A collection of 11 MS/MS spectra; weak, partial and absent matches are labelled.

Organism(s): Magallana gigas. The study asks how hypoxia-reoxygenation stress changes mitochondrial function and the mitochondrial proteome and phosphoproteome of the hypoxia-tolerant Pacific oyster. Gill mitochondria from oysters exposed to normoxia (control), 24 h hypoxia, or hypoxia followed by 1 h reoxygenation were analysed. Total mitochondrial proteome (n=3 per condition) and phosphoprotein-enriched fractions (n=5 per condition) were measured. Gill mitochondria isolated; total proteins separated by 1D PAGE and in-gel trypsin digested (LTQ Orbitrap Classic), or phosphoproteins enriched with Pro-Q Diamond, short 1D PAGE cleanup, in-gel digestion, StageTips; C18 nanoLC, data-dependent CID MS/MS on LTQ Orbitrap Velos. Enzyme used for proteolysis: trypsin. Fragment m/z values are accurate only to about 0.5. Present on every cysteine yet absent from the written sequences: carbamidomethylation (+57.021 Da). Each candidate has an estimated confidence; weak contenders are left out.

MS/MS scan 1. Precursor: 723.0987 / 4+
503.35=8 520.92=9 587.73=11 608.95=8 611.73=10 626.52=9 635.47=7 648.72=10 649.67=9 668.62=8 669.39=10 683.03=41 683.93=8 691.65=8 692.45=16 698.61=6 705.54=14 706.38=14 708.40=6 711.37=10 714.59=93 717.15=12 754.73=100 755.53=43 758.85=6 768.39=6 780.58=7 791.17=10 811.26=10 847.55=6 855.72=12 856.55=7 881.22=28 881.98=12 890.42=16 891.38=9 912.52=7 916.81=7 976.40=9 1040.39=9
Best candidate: YPYGQDSNDAGTLPTQQYGVSLHHIK (0.60)
Explained peaks: 503.35 = y13+++; 683.03 = b13-H2O++; 691.65 = b13++; 706.38 = b6-H2O or y12++; 754.73 = y13++; 791.17 = b15++; 811.26 = b7; 890.42 = y8; 891.38 = y8 13C; 1040.39 = b9

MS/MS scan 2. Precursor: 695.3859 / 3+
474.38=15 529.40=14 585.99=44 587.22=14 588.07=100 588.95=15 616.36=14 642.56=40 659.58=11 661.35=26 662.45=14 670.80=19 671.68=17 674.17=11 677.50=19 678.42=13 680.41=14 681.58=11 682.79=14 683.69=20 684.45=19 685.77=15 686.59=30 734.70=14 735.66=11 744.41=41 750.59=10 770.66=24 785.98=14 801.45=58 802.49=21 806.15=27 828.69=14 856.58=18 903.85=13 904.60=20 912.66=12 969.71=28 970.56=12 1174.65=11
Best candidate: NAQM[+15.9949]AESPVLLIGGAAATLLK (0.90)
Calculated mass: 2083.1347 Da
Explained intensity: 47%
Bond coverage: 10 of 20
Explained peaks: 474.38 = y4; 529.40 = b10++; 585.99 = b11++; 616.36 = y6; 642.56 = b12++; 661.35 = b6; 662.45 = b6 13C; 670.80 = b13++; 744.41 = y8; 770.66 = b16++; 801.45 = y9; 802.49 = y9 13C; 806.15 = b17++; 856.58 = b18++; 969.71 = b20++

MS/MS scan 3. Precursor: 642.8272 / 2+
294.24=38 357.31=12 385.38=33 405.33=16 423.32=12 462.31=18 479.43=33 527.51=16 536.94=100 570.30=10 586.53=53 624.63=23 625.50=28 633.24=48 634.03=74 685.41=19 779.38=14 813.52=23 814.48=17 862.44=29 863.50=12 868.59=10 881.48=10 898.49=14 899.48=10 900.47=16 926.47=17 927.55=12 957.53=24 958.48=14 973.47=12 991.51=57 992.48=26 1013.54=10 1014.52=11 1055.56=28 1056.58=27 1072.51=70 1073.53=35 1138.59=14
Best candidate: IVDGSKFDEFK (0.99)
Calculated mass: 1283.6398 Da
Explained intensity: 72%
Bond coverage: 9 of 10
Explained peaks: 294.24 = y2; 357.31 = a4; 385.38 = b4; 405.33 = y3-H2O; 423.32 = y3; 479.43 = y8++; 536.94 = y9++; 586.53 = y10++; 634.03 = prec-H2O++; 685.41 = y5; 813.52 = y6; 862.44 = b8; 863.50 = b8 13C; 900.47 = y7; 957.53 = y8; 958.48 = y8 13C; 973.47 = b9-H2O; 991.51 = b9; 992.48 = b9 13C; 1055.56 = y9-NH3; 1072.51 = y9; 1073.53 = y9 13C; 1138.59 = b10

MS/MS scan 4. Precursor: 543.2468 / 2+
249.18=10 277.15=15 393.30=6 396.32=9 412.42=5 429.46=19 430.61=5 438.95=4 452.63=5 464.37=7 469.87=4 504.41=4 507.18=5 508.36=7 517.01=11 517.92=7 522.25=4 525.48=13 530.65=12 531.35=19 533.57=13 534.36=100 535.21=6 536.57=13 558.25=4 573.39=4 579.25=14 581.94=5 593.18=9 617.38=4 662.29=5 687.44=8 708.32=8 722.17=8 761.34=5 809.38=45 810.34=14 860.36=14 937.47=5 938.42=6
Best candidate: FETEGEAFR (0.99)
Calculated mass: 1084.4825 Da
Explained intensity: 53%
Bond coverage: 6 of 8
Explained peaks: 249.18 = a2; 277.15 = b2; 393.30 = y3; 396.32 = y7-H2O++; 469.87 = y8++; 504.41 = y4-H2O; 507.18 = b4; 522.25 = y4; 534.36 = prec-H2O++; 579.25 = y5; 708.32 = y6; 809.38 = y7; 810.34 = y7 13C; 938.42 = y8

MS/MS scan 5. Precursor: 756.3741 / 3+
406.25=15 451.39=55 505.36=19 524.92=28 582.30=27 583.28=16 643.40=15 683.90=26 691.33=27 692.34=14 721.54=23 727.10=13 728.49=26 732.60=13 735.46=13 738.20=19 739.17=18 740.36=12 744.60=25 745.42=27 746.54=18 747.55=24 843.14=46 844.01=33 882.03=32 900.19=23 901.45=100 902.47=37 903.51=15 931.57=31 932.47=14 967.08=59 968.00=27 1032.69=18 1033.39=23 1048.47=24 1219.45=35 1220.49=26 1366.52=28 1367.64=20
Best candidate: VSPGQLYTDEEFPLWVAMGK (0.90)
Calculated mass: 2266.0980 Da
Explained intensity: 69%
Bond coverage: 11 of 19
Explained peaks: 406.25 = y4; 451.39 = y8++; 505.36 = y5; 524.92 = y9++; 582.30 = b6; 683.90 = b12++; 691.33 = y6; 692.34 = y6 13C; 732.60 = b13++; 745.42 = b7; 843.14 = y14++; 882.03 = b15++; 900.19 = y15++; 901.45 = y8; 902.47 = y8 13C; 931.57 = b16++; 967.08 = b17++; 1032.69 = b18++; 1048.47 = y9; 1219.45 = b11; 1220.49 = b11 13C; 1366.52 = b12; 1367.64 = b12 13C

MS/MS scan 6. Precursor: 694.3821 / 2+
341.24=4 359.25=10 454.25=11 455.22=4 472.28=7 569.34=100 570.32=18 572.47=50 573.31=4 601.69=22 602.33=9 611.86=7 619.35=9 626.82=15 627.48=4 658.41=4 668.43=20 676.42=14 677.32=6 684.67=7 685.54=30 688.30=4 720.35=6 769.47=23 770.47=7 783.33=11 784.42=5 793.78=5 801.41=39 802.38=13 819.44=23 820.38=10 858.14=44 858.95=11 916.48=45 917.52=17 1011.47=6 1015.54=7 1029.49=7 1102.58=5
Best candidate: DGLSVFTVPLPSR (0.99)
Calculated mass: 1386.7507 Da
Explained intensity: 61%
Bond coverage: 6 of 12
Explained peaks: 341.24 = y3-H2O; 359.25 = y3; 454.25 = b5-H2O or y4-H2O; 569.34 = y5; 570.32 = y5 13C; 619.35 = b6; 668.43 = y6; 685.54 = prec-H2O++; 720.35 = b7; 769.47 = y7; 770.47 = y7 13C; 801.41 = b8-H2O; 802.38 = b8-H2O 13C; 819.44 = b8; 820.38 = b8 13C; 916.48 = y8 or b9; 1011.47 = b10-H2O; 1015.54 = y9; 1029.49 = b10; 1102.58 = y10

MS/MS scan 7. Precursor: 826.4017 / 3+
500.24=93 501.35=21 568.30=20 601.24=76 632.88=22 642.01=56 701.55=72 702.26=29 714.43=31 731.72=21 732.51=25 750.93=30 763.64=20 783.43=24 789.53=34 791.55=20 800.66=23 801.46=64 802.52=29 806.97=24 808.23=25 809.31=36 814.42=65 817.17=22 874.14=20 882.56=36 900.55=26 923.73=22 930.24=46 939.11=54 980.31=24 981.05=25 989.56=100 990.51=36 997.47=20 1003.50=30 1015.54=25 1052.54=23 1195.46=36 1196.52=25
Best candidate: KPQDVYGYDEPGIDVSLTPNNR (0.90)
Calculated mass: 2476.1870 Da
Explained intensity: 58%
Bond coverage: 9 of 21
Explained peaks: 500.24 = y4; 501.35 = y4 13C; 568.30 = b5; 601.24 = y5; 632.88 = y12-H2O++; 642.01 = y12++; 714.43 = y6; 731.72 = b13++; 783.43 = y7-H2O; 789.53 = b14++; 801.46 = y7; 802.52 = y7 13C; 874.14 = y16++; 882.56 = b16++; 900.55 = y8; 939.11 = b17++; 989.56 = b18++; 997.47 = y9-H2O; 1015.54 = y9; 1195.46 = b10; 1196.52 = b10 13C

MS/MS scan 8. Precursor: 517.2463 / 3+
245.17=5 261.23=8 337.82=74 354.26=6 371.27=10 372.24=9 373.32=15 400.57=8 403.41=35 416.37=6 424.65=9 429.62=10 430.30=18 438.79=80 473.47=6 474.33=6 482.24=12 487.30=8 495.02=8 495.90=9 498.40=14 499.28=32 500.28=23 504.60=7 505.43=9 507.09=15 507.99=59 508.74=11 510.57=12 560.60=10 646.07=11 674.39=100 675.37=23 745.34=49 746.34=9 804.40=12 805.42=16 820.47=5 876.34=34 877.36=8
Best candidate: REGGDMVMPFPSAR (0.90)
Calculated mass: 1548.7177 Da
Explained intensity: 58%
Bond coverage: 3 of 13
Explained peaks: 337.82 = y6++; 373.32 = b7++; 403.41 = y7++; 430.30 = y4; 438.79 = b8++; 674.39 = y6; 675.37 = y6 13C; 745.34 = b7; 746.34 = b7 13C; 805.42 = y7; 876.34 = b8; 877.36 = b8 13C

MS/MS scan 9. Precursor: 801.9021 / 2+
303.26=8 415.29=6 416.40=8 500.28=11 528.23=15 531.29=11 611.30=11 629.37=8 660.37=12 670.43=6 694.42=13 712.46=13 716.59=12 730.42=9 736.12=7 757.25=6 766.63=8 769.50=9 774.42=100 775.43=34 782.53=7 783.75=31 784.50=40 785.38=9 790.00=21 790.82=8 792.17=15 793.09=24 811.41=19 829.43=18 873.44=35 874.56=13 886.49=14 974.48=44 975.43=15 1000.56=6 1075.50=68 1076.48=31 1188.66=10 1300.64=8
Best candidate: VAEDITTVNEDIGAR (0.99)
Calculated mass: 1601.7897 Da
Explained intensity: 72%
Bond coverage: 9 of 14
Explained peaks: 303.26 = y3; 415.29 = b4; 416.40 = y4; 500.28 = a5; 528.23 = b5; 531.29 = y5; 611.30 = b6-H2O; 629.37 = b6; 660.37 = y6; 712.46 = b7-H2O; 730.42 = b7; 757.25 = y7-NH3; 774.42 = y7; 775.43 = y7 13C; 793.09 = prec-H2O++; 811.41 = b8-H2O; 829.43 = b8; 873.44 = y8; 874.56 = y8 13C; 974.48 = y9; 975.43 = y9 13C; 1075.50 = y10; 1076.48 = y10 13C; 1188.66 = y11; 1300.64 = b12

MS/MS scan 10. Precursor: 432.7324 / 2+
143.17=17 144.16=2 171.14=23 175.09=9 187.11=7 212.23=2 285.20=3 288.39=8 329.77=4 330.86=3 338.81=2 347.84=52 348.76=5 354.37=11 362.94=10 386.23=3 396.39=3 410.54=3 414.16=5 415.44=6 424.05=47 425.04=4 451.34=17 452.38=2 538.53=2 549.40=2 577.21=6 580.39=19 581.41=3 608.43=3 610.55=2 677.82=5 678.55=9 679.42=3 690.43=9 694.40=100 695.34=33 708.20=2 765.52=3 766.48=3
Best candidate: GINEYLR (0.99)
Calculated mass: 863.4501 Da
Explained intensity: 79%
Bond coverage: 5 of 6
Explained peaks: 143.17 = a2; 171.14 = b2; 175.09 = y1; 285.20 = b3; 288.39 = y2; 347.84 = y5++; 386.23 = a4; 414.16 = b4; 424.05 = prec-H2O++; 451.34 = y3; 452.38 = y3 13C; 549.40 = a5; 577.21 = b5; 580.39 = y4; 581.41 = y4 13C; 690.43 = b6; 694.40 = y5; 695.34 = y5 13C

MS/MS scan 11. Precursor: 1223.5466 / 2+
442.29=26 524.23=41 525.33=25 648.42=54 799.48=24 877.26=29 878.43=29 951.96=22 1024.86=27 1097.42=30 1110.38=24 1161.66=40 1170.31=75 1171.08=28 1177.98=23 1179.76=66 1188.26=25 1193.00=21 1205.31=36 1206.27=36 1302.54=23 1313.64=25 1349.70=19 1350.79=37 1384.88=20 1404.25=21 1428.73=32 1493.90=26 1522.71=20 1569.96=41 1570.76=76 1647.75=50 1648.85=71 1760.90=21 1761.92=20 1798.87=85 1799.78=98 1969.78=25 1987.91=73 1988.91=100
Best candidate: GVATMPEIGYDNTGYGGDPAVYQA (0.60)
Explained peaks: 442.29 = b5-H2O; 648.42 = y6; 799.48 = b8; 877.26 = y9; 1097.42 = y11; 1349.70 = b13; 1569.96 = b15; 1647.75 = y16; 1760.90 = y17; 1761.92 = y17 13C; 1798.87 = b18; 1799.78 = b18 13C; 1969.78 = y19-NH3